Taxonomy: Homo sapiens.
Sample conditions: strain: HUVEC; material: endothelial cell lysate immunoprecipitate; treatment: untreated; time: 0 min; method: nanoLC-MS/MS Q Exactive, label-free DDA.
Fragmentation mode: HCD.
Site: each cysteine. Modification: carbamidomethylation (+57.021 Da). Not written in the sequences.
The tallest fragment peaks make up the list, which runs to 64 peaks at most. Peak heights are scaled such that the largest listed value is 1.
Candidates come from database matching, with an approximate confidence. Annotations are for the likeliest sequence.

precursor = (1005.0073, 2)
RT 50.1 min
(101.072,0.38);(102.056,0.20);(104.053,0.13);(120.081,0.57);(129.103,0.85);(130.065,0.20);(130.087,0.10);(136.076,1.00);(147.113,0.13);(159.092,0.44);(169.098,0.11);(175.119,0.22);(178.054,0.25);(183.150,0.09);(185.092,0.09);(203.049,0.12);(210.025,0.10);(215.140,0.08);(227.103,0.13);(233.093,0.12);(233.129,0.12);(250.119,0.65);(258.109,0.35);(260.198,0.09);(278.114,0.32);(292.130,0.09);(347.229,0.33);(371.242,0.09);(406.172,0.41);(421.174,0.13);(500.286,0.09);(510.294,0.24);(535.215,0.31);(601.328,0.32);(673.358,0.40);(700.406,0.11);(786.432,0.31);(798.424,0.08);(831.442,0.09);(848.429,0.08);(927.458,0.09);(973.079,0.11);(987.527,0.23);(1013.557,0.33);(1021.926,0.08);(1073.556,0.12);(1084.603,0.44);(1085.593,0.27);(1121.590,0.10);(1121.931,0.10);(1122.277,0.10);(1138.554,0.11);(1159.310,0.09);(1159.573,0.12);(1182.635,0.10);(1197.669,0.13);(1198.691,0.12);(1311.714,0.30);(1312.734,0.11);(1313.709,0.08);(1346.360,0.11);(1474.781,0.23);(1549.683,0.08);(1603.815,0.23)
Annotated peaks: 147.113 y1 | 260.198 y2 | 347.229 y3 | 510.294 y4 | 673.358 y5 | 786.432 y6 | 1013.557 y8 | 1084.603 y9 | 1197.669 y10 | 1311.714 y11 | 1474.781 y12 | 1603.815 y13 | 278.114 b2 | 406.172 b3 | 535.215 b4 | 129.103 y1-H2O | 130.087 y1-NH3 | 250.119 a2 | 258.109 internal QE | 292.130 internal YQ | 421.174 internal YQE | 101.072 imm Q | 102.056 imm E | 136.076 imm Y
Possible peptides:
#1 NYQEYNLANIIYYSLK 99%
Modified residues: none; Precursor error: +2.9 ppm; Share of listed intensity explained: 58%; Protein's organism: Homo sapiens; Neutral mass: 2008.000 Da; Order taken from the database: N1-Y2, N9-I10